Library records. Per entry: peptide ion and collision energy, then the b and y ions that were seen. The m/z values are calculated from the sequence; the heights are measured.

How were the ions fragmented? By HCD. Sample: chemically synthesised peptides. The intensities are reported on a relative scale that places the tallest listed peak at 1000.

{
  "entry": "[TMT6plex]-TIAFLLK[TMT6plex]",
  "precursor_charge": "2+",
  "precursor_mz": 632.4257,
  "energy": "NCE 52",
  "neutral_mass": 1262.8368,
  "mz": [331.218, 376.276, 444.302, 489.360, 515.339, 602.444, 662.407, 749.512, 775.492],
  "i": [1000, 600, 550, 240, 790, 90, 340, 60, 70],
  "ion": ["b1", "y1", "b2", "y2", "b3", "y3", "b4", "y4", "b5"]
}

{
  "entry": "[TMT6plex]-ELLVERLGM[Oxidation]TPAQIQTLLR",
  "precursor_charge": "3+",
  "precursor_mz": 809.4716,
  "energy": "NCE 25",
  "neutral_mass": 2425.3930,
  "mz": [175.119, 288.203, 359.213, 401.287, 472.297, 485.300, 502.335, 520.317, 541.842, 570.353, 570.840, 585.381, 630.393, 643.871, 684.449, 694.394, 743.477, 778.439, 807.461, 813.492],
  "i": [1000, 70, 540, 50, 270, 540, 110, 270, 50, 120, 130, 410, 150, 160, 330, 430, 150, 200, 370, 310],
  "ion": ["y1", "y2", "b1", "y3", "b2", "b6 2+", "y4", "y9 2+", "b7 2+", "b8 2+", "y10 2+", "b3", "y5", "b9 2+", "b4", "b10 2+", "y6", "b12 2+", "y14 2+", "b5"]
}

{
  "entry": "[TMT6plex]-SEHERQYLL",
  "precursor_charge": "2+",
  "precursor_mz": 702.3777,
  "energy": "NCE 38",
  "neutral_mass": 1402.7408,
  "mz": [245.186, 317.202, 356.677, 434.727, 446.245, 498.757, 580.288, 583.304, 636.830, 692.409, 712.346, 821.452, 958.510, 1087.553],
  "i": [81, 177, 145, 1000, 484, 306, 774, 387, 661, 403, 371, 113, 403, 210],
  "ion": ["y2", "b1", "b4 2+", "b5 2+", "b2", "b6 2+", "b7 2+", "b3", "b8 2+", "y5", "b4", "y6", "y7", "y8"]
}

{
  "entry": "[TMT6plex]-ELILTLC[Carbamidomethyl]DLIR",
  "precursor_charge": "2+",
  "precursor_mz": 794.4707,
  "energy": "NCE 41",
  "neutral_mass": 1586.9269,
  "mz": [175.119, 288.203, 359.213, 401.287, 472.297, 516.314, 585.381, 676.345, 698.465, 789.429, 799.513, 890.476, 912.597, 1003.560, 1072.627, 1116.645, 1187.654, 1229.729, 1300.738],
  "i": [790, 90, 1000, 810, 840, 80, 700, 60, 470, 100, 370, 170, 100, 300, 40, 200, 280, 240, 20],
  "ion": ["y1", "y2", "b1", "y3", "b2", "y4", "b3", "y5", "b4", "y6", "b5", "y7", "b6", "y8", "b7", "y9", "b8", "y10", "b9"]
}